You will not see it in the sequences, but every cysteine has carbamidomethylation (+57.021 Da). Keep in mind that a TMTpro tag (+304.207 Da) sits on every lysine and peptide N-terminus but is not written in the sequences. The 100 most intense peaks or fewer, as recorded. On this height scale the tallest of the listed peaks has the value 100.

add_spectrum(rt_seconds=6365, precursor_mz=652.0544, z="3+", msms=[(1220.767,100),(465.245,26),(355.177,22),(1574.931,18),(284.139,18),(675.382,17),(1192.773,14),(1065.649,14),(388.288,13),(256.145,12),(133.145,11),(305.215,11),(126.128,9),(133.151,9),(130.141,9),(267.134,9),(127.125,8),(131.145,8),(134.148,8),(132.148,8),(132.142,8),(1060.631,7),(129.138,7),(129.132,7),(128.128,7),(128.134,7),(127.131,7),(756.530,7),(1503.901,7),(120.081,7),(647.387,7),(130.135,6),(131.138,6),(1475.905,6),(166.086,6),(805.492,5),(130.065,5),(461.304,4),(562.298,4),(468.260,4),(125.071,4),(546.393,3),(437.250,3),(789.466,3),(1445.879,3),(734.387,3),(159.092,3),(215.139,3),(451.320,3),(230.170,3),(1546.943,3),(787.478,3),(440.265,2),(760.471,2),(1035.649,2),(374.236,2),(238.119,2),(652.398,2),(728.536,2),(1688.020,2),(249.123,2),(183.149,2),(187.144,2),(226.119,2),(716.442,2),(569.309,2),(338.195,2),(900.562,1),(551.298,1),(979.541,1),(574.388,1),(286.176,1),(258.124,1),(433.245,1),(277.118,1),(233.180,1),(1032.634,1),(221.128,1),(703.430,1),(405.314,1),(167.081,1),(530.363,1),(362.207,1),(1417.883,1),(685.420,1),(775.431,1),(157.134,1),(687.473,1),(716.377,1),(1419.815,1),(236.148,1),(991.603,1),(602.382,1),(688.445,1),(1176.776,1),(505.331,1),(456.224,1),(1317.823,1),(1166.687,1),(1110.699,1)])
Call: CPLLKPWALTF (near certain)
Calculated monoisotopic mass: 1953.1407 Da
Intensity explained: 81%
Cleavages seen: 10 of 10
Peptide ends: one end was not made by the enzyme
Order taken from the database: none
Matched peaks:
imm F 120.081
reporter ion 126.128
reporter ion 127.125
reporter ion 127.131
reporter ion 128.128
reporter ion 128.134
reporter ion 129.132
reporter ion 129.138
reporter ion 130.135
reporter ion 130.141
reporter ion 131.138
reporter ion 131.145
reporter ion 132.142
reporter ion 132.148
reporter ion 133.145
reporter ion 133.151
reporter ion 134.148
imm W 159.092
y1 166.086
int. LT-CO 187.144
int. LT 215.139
y2-H2O 249.123
int. PW-CO 256.145
int. WA 258.124
y2 267.134
int. PW 284.139
int. ALT 286.176
cleaved tag 305.215
int. PWA 355.177
y3-H2O 362.207
y4-H2O 433.245
a1 437.250
b1 465.245
int. PWAL 468.260
int. KP 530.363
int. LK 546.393
b2 562.298
int. PWALT 569.309
a3 647.387
b3 675.382
y6-H2O 716.377
int. KPW 716.442
y6 734.387
int. PLLK 756.530
int. KPWA 787.478
y7 1166.687
a5 1192.773
b5 1220.767
b6 1317.823
a7 1475.905
b7 1503.901
a8 1546.943
b8 1574.931
b9 1688.020

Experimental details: Source organism: Rattus norvegicus. Sample conditions: material: hippocampus; time: young adult (8 weeks old at start); tmt mix: ethanol gavage and water gavage rats; fraction: 6. Protein digestion was performed with trypsin. Instrument used: Q Exactive HF.